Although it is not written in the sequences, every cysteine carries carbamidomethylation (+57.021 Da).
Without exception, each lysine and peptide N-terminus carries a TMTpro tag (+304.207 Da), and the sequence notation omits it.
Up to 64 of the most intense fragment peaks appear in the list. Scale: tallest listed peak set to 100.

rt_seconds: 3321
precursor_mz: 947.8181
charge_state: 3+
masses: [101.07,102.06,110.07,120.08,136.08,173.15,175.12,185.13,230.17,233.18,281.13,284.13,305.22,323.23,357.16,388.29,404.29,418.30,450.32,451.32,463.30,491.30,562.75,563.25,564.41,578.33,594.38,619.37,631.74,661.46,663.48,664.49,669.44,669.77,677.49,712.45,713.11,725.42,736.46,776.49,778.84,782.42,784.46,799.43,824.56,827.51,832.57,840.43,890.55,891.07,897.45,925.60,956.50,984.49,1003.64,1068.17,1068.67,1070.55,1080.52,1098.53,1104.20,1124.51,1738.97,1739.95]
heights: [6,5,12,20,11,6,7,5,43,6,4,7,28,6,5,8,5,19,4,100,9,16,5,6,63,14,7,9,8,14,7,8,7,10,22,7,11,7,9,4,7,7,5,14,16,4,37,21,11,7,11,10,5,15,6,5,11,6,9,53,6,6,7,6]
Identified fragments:
* 451.32 = y1 +K
* 564.41 = y2 +I
* 677.49 = y3 +L
* 824.56 = y4 +F
* 925.60 = y5 +T
* 463.30 = y5 2+
* 418.30 = b1 +L
* 578.33 = b2 +C
* 840.43 = b4 +FD
* 897.45 = b5 +G
* 984.49 = b6 +S
* 1098.53 = b7 +N
* 1080.52 = b7-H2O
* 120.08 = Imm-F
* 305.22 = intact tag
Possible peptides: {"LCFDGSNPSNCSCLTFLIK": 0.99}
Molecular formula: C111[13C]14H199N27[15N]4O37S3
Calculated mass: 2840.4156 Da
Error: +5.9 ppm
Bond coverage: 11 of 18
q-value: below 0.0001
Protein: Guanylate cyclase soluble subunit alpha-2 (Gucy1a2, F8VQK3)
Position in protein: 274-292
Protein's organism: Mus musculus
Observed mass: 2840.432 Da
Residues the ladder does not order: F3-D4, P8-L14

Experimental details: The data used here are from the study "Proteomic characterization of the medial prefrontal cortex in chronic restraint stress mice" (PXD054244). The sample was taken from Mus musculus. Sample conditions: material: medial prefrontal cortex. Digestion protease: trypsin. Tandem mass spectra were obtained on Orbitrap Fusion Lumos.